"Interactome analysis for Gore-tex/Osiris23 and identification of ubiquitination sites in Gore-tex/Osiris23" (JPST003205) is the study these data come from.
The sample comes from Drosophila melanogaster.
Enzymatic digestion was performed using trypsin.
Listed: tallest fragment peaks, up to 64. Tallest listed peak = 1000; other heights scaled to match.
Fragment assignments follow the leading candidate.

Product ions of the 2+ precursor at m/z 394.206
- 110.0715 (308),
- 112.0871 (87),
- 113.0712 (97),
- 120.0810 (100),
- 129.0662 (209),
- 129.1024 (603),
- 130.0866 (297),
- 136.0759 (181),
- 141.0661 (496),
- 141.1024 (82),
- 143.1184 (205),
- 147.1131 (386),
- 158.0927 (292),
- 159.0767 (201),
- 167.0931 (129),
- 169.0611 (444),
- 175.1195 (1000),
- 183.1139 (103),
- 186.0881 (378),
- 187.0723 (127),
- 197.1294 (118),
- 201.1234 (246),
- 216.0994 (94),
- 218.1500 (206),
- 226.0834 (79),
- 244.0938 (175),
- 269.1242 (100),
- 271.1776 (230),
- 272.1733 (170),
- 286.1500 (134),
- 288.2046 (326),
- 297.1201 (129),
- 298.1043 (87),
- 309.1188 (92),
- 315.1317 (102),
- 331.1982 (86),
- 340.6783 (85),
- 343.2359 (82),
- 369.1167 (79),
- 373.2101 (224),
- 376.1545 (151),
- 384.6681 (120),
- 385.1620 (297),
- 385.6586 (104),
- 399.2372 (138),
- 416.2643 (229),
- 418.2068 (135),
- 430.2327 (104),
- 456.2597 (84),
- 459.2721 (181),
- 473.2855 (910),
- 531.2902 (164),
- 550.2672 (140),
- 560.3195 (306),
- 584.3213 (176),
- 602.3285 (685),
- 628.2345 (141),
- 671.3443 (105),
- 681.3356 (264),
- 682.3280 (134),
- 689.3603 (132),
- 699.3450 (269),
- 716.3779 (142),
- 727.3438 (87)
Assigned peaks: 175.1195 (y1 +R), 288.2046 (y2 +L), 416.2643 (y3 +Q), 473.2855 (y4 +G), 602.3285 (y5 +E), 716.3779 (y6 +N), 186.0881 (b2 +AN), 315.1317 (b3 +E), 271.1776 (y2-NH3), 399.2372 (y3-NH3), 456.2597 (y4-NH3), 584.3213 (y5-H2O), 699.3450 (y6-NH3), 169.0611 (b2-NH3), 297.1201 (b3-H2O), 298.1043 (b3-NH3), 158.0927 (a2), 159.0767 (int EG-CO), 187.0723 (int EG), 216.0994 (int NE-CO), 226.0834 (int NE-H2O), 244.0938 (int NE), 112.0871 (immonium R-NH3)
Putative IDs:
#1 ANEGQLR	99%
Mods: none
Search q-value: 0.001